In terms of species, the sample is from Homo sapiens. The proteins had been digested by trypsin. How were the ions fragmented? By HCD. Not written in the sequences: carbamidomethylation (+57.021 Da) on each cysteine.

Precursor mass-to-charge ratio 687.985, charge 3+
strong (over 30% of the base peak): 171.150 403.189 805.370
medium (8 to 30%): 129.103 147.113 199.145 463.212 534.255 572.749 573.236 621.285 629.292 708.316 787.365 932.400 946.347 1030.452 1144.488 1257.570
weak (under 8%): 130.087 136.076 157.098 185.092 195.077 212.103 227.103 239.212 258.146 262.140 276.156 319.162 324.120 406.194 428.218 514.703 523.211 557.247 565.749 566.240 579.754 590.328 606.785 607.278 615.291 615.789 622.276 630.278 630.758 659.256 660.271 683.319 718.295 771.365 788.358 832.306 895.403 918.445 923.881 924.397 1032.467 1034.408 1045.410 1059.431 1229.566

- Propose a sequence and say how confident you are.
  1. VVGDREN(+0.98)GSDNLPSSAGSGDK, 99%

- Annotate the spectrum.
  129.10 is y1-H2O, 130.09 is y1-NH3, 147.11 is y1, 157.10 is int(VG), 171.15 is a2, 185.09 is int(PS), 199.15 is b2, 262.14 is y2, 319.16 is y3, 403.19 is y9²⁺, 406.19 is y4, 463.21 is y5, 534.26 is y6, 565.75 is y12-NH3²⁺, 572.75 is b11²⁺, 621.29 is y7, 629.29 is b12²⁺, 708.32 is y8, 771.37 is b7, 787.37 is y9-H2O, 805.37 is y9, 918.45 is y10, 923.88 is y19-NH3²⁺, 932.40 is y19²⁺, 1030.45 is b10, 1144.49 is b11, 1257.57 is b12

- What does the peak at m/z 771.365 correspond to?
  That's b7 at m/z 771.365, in other words the first 7 residues (VVGDREN), charge 1+.

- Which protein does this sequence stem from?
  Tumor protein D54 (TPD52L2, O43399), residues 178 to 198.